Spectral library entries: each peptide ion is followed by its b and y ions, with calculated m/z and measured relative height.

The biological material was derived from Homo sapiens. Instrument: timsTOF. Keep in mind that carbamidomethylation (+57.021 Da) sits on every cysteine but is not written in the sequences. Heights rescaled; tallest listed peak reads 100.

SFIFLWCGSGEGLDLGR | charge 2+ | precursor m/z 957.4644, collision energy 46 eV
345.224 42 y3
348.192 61 b3
460.251 100 y4
495.260 49 b4
630.357 45 y6
759.400 37 y7
903.453 68 y9
960.474 9 y10
1306.584 81 y12

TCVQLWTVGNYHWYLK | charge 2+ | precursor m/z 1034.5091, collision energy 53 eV
262.086 64 b2
361.154 35 b3
423.260 61 y3
489.213 92 b4
602.297 100 b5
609.340 39 y4
746.398 32 y5
788.376 35 b6
909.462 59 y6
1023.505 48 y7
1080.526 35 y8
1280.642 34 y10
1466.722 29 y11

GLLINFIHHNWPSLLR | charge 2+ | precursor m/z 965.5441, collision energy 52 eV
284.197 26 b3
488.319 75 y4
511.324 31 b5
585.372 96 y5
658.392 22 b6
771.451 59 y6
771.476 100 b7
885.494 79 y7
908.535 65 b8
1022.553 45 y8
1159.612 37 y9
1159.637 10 b10
1345.716 9 b11
1419.764 24 y11

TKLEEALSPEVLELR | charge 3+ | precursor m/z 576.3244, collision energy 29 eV
288.203 51 y2
417.246 64 y3
428.250 100 y7²⁺
471.766 56 y8²⁺
472.277 62 b4
485.266 86 b9²⁺
530.330 43 y4
549.787 36 b10²⁺
629.398 40 y5
672.356 49 b6
758.441 42 y6
785.440 49 b7
855.493 36 y7
872.472 86 b8
942.525 5 y8
1098.568 35 b10

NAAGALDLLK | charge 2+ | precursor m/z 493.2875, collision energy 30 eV
373.281 33 y3
488.308 23 y4
601.392 46 y5
672.429 17 y6
729.451 100 y7
800.488 33 y8
871.525 41 y9

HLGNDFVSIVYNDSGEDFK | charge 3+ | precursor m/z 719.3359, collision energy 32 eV
537.242 52 b5
595.272 58 y5
643.799 40 y11²⁺
684.310 54 b6
783.378 100 b7
797.331 37 y7
870.410 18 b8
911.374 85 y8
983.495 45 b9
1074.438 29 y9
1082.563 30 b10

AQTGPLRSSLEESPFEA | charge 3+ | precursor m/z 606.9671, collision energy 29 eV
449.741 57 b9²⁺
463.219 46 y4
506.283 52 b10²⁺
550.251 28 y5
626.296 47 y11²⁺
635.325 100 b12²⁺
679.293 16 y6
808.336 42 y7
921.420 41 y8
1011.558 26 b10

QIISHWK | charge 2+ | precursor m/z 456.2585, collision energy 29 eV
333.192 23 y2
355.234 41 b3
470.251 52 y3
557.283 48 y4
670.367 100 y5
765.404 38 b6

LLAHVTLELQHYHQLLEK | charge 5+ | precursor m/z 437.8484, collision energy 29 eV
276.155 26 y2
384.224 100 y6²⁺
389.239 47 y3
502.324 52 y4
534.285 81 y8²⁺
628.362 47 b11²⁺
630.382 64 y5
635.388 41 b6
654.857 97 y10²⁺
719.378 66 y11²⁺
767.441 42 y6
877.514 48 b8
930.504 54 y7